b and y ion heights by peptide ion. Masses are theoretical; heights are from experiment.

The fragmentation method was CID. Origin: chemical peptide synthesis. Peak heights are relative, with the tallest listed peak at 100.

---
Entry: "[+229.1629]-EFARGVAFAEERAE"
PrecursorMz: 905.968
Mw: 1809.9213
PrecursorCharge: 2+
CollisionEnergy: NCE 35
mzs: [726.865,733.419,359.213,577.318,889.509,718.872,506.281,1078.516,375.199,504.241,1234.617,1452.723,704.321,851.389,1436.737,653.331,922.427,1021.495,1305.655,617.812,633.284,832.441]
intensities: [100,66,28,28,28,24,21,21,17,17,14,14,10,10,10,7,7,7,7,3,3,3]
assignment: ["y13^2","b4","b1","b3","b6","b11^2","b2","y10","y3","y4","y11","y13","y6","y7","b11","y12^2","y8","y9","y12","y11^2","y5","b13^2"]

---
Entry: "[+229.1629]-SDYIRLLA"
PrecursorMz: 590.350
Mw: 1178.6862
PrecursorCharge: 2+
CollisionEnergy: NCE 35
mzs: [432.742,748.472,432.229,545.827,489.285,595.292,708.377,863.499,317.202,472.324,864.478,203.139]
intensities: [100,80,63,60,31,26,15,8,5,5,4,2]
assignment: ["b5^2","y6","b2","b7^2","b6^2","b3","b4","y7","b1","y4","b5","y2"]

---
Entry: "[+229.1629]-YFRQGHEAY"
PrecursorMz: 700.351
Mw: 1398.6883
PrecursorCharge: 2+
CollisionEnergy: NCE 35
mzs: [574.296,609.815,509.775,1007.469,519.220,393.234,540.302,881.483,860.401,1018.542,576.241,824.462,441.245]
intensities: [100,53,46,16,13,8,6,6,5,4,3,3,2]
assignment: ["b7^2","b8^2","b6^2","y8","y4","b1","b2","b5","y7","b6","y5","b4","b5^2"]

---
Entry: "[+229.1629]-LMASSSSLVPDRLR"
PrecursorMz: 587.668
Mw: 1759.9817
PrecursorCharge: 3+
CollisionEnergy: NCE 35
mzs: [656.384,222.656,737.400,709.875,793.942,893.460,328.696,1006.544,559.331,545.332,444.304,632.364,1105.612,474.295,1317.692,719.396,343.254,644.354,288.203,478.288,175.119,378.230,755.452,521.804,806.428,434.772,608.836,868.536]
intensities: [100,79,79,74,65,59,52,44,42,32,30,27,27,26,26,24,23,23,18,17,15,15,15,12,12,11,11,3]
assignment: ["y5","y3^2","b12^2","y13^2","b13^2","b7","y5^2","b8","y4","b3","y3","b4","b9","b2","b11","b5","b1","y12^2","y2","y8^2","y1","y6^2","y6","y9^2","b6","y7^2","y11^2","y7"]

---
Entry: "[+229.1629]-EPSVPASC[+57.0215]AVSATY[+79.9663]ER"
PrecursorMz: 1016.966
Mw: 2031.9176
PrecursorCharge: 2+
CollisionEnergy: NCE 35
mzs: [1391.566,976.414,642.366,1674.719,359.213,806.308,1227.624,543.298,1223.476,1294.513,837.863,648.239,719.276,1128.556,810.456,1577.667,905.376,1314.656,897.488,612.242,1385.693,1490.635,1858.813,547.191,696.287,789.337,1057.519,1486.741,456.266,1136.444,488.710,739.419,745.821,568.726]
intensities: [100,65,58,54,42,38,28,19,14,11,10,9,9,9,8,8,7,7,6,5,5,5,5,4,4,4,4,4,3,3,2,2,2,1]
assignment: ["y12","y8","b4","y15","b1","y6","b10","b3","y10","y11","y15^2","y4","y5","b9","b6","y14","y7","b11","b7","y10^2","b12","y13","b15","y3","y12^2","y14^2","b8","b13","b2","y9","y8^2","b5","y13^2","y9^2"]

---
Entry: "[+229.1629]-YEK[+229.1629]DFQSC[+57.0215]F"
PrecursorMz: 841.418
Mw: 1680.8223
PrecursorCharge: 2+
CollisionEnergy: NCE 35
mzs: [497.784,635.348,994.561,758.879,678.864,1160.561,522.276,571.318,1269.688,688.276,1289.603,1141.629,393.234,879.534,326.117,413.149,1356.720,580.784]
intensities: [100,46,41,40,23,14,12,11,11,10,9,7,6,5,4,4,3,1]
assignment: ["b4^2","b6^2","b4","b8^2","b7^2","y7","b2","b5^2","b6","y5","y8","b5","b1","b3","y2","y3","b7","y7^2"]

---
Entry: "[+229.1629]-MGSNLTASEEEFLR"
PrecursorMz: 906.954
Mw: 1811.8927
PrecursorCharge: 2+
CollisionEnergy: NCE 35
mzs: [1452.697,1378.636,1081.516,1120.551,1249.593,980.468,1638.788,1194.600,991.508,1525.704,1308.643,1395.675,833.439,418.232,361.211,619.307,288.203,732.391,505.264,726.852]
intensities: [100,94,93,80,76,63,55,41,40,37,33,26,15,7,5,5,4,4,3,3]
assignment: ["y13","b11","y9","b9","b10","y8","b13","y10","b8","b12","y11","y12","b6","b2","b1","b4","y2","b5","b3","y13^2"]

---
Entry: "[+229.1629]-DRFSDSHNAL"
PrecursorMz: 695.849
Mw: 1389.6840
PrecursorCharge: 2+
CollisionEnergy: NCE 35
mzs: [630.302,594.783,850.426,537.762,541.273,425.716,648.367,345.197,523.754,1046.501,1074.517,656.300,454.241,469.232,501.298,735.399,937.458,743.332,890.400]
intensities: [100,72,66,28,24,16,14,12,12,11,6,5,4,3,3,3,3,2,2]
assignment: ["b9^2","b8^2","b5","b7^2","y5","b5^2","b3","b1","y9^2","y9","b7","y6","y4","b6^2","b2","b4","b6","y7","y8"]

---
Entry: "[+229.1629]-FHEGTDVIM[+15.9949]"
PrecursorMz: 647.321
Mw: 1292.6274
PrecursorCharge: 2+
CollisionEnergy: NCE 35
mzs: [564.798,508.256,459.205,1015.505,279.137,1128.589,916.436,514.298,917.403,378.206,801.409,493.233,780.344,377.239,401.208,700.362,594.280]
intensities: [100,80,44,32,17,17,13,9,7,4,4,3,3,2,2,2,1]
assignment: ["b8^2","b7^2","y8^2","b7","y2","b8","b6","b2","y8","y3","b5","y4","y7","b1","b5^2","b4","y5"]

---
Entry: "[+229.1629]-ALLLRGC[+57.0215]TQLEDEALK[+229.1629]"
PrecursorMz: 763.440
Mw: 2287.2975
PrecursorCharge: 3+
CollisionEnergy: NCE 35
mzs: [800.440,742.926,689.440,864.961,900.480,376.276,621.863,560.397,804.466,489.360,957.022,678.405,994.556,938.014,933.509,527.375,640.460,1046.593,414.291,881.472,301.207,398.784,718.369,796.561,557.834,824.930,853.582,638.353,1013.613,1174.652,1242.719,1492.751,1599.873,345.223,402.737,427.295,507.310,523.800,587.829,1114.660,1275.699,1355.803,1484.846]
intensities: [100,80,40,37,29,27,23,21,20,17,16,15,15,13,12,9,8,8,6,6,5,5,4,4,3,3,3,2,2,2,2,2,2,1,1,1,1,1,1,1,1,1,1]
assignment: ["b12^2","b11^2","y4","b13^2","b14^2","y1","b9^2","y3","y5","y2","b15^2","b10^2","y15^2","y14^2","y6","b3","b4","y7","b2","y13^2","b1","b5^2","y10^2","b5","b8^2","y12^2","b6","y9^2","b7","y8","b9","y11","b12","y4^2","y5^2","b6^2","b7^2","y7^2","y8^2","b8","y9","b10","b11"]

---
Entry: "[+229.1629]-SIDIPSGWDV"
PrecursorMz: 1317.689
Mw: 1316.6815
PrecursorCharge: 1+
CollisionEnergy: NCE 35
mzs: [1200.610,545.313,658.397,1085.583,660.299,755.450,899.504,773.383,842.482,430.286,1001.494]
intensities: [100,69,58,18,12,9,8,7,5,3,2]
assignment: ["b9","b3","b4","b8","y6","b5","b7","y7","b6","b2","y9"]

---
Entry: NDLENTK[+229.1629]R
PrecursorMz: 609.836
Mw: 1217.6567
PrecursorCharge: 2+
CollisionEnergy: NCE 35
mzs: [495.301,374.237,230.077,552.814,532.377,1044.552,343.161,687.294,989.594,438.759,472.204,522.780,747.467,876.510]
intensities: [100,12,4,4,3,3,2,2,2,1,1,1,1,1]
assignment: ["y6^2","y4^2","b2","y7^2","y2","b7","b3","b6","y6","y5^2","b4","b7^2","y4","y5"]